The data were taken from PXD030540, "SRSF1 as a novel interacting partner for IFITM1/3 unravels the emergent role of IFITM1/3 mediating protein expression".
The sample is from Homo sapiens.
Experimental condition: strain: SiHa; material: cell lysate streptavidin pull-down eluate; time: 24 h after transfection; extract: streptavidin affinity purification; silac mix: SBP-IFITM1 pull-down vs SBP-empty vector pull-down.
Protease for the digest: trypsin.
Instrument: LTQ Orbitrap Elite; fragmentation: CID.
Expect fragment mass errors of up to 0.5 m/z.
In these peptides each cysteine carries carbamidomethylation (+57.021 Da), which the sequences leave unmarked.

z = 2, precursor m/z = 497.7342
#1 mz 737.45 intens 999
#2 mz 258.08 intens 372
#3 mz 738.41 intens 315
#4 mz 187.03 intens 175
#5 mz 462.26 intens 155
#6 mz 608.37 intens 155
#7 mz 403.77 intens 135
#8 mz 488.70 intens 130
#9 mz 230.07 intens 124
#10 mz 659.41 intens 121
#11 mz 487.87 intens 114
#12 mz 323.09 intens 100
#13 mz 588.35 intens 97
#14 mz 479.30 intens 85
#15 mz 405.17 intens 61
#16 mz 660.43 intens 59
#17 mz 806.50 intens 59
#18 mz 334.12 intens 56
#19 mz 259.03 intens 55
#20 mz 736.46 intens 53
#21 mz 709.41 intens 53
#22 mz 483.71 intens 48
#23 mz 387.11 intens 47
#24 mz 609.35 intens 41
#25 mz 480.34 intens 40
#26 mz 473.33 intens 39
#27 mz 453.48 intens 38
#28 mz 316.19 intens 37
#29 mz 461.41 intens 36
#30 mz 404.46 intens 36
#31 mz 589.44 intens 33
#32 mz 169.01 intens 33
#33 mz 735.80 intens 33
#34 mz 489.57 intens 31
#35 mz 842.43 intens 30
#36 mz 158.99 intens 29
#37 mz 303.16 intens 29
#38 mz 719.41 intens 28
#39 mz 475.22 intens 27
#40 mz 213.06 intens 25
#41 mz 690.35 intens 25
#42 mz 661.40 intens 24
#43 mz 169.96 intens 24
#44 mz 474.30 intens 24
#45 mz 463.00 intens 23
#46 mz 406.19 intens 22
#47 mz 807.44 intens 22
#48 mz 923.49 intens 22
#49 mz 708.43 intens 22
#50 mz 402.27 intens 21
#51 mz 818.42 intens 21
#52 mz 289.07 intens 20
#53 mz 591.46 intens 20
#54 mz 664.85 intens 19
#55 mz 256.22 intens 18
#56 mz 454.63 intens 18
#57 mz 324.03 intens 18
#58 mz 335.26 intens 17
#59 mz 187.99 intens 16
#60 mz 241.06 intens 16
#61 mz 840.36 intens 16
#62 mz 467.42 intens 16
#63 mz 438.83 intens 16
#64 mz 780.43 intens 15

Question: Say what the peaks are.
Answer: 316.19 [y2 +YK[Label:13C(6)]] | 479.30 [y3 +Y] | 608.37 [y4 +E] | 737.45 [y5 +E] | 923.49 [y6 +W] | 258.08 [b2 +AW] | 387.11 [b3 +E] | 842.43 [b6 +EYY] | 719.41 [y5-H2O] | 230.07 [a2] | 462.26 [y3-NH3 or y6++] | 488.70 [prec-H2O++] | 158.99 [W immonium] | 609.35 [y4 iso1] | 738.41 [y5 iso1]

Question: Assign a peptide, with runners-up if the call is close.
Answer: AWEEYYK[Label:13C(6)], firm, 99%

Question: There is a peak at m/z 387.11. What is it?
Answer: m/z 387.11 is identified as b3, representing the first 3 residues (AWE), charge 1+.